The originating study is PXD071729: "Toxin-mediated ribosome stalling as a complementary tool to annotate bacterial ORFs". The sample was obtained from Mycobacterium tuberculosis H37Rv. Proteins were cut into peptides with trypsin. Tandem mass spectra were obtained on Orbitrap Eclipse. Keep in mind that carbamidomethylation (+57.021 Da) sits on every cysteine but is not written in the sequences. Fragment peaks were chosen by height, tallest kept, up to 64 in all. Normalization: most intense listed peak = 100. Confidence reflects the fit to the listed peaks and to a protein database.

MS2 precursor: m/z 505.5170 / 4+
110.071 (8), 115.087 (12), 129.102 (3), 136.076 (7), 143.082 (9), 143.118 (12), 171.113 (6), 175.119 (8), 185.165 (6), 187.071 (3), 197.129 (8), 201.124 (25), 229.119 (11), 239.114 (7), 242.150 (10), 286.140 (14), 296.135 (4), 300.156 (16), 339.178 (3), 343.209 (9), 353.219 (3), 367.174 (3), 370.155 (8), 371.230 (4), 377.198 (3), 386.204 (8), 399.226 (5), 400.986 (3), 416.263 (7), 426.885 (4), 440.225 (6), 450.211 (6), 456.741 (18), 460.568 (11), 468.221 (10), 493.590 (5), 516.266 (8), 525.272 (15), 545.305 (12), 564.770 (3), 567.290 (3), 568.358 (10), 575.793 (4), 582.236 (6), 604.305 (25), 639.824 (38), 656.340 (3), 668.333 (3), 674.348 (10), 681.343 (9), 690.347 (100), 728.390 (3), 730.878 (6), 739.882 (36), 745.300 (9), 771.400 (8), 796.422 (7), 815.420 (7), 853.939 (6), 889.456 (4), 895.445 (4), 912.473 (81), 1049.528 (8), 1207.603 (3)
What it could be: {"AAVADLVTAGTHPSCPKPAR": "99%"}
Chemical formula: C86H143N27O27S
Calculated monoisotopic mass: 2018.0367 Da
Bonds covered: 16 of 19
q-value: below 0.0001
Protein: Indole-3-glycerol phosphate synthase (trpC, P9WFX7)
Neutral mass: 2018.039 Da
Stretches of unproven order: P16-K17, P18-A19
Labelled peaks: 110.07 is imm. H; 115.09 is a2; 143.08 is b2; 143.12 is int(AV-CO); 171.11 is int(AV); 175.12 is y1; 187.07 is int(AD); 201.12 is int(VT); 229.12 is int(DL); 242.15 is b3; 286.14 is int(VAD); 296.14 is int(GTH); 300.16 is int(ADL); 343.21 is y3; 367.17 is int(AGTH); 399.23 is int(VADL); 426.89 is y12+++; 456.74 is y8++; 460.57 is y13+++; 493.59 is y14+++; 516.27 is y9-H2O++; 525.27 is y9++; 568.36 is y5; 575.79 is y10++; 604.31 is y11++; 639.82 is y12++; 681.34 is y13-H2O++; 690.35 is y13++; 728.39 is y6; 730.88 is y14-H2O++; 739.88 is y14++; 796.42 is y15++; 815.42 is y7; 853.94 is y16++; 889.46 is y17++; 895.45 is y8-NH3; 912.47 is y8; 1049.53 is y9; 1207.60 is y11
Probable co-eluting peptide: THMPDYPEEGALR (3+), giving 239.11 is b2; 370.16 is b3; 416.26 is y4; 545.31 is y5; 582.24 is b5; 674.35 is y6; 745.30 is b6; 771.40 is y7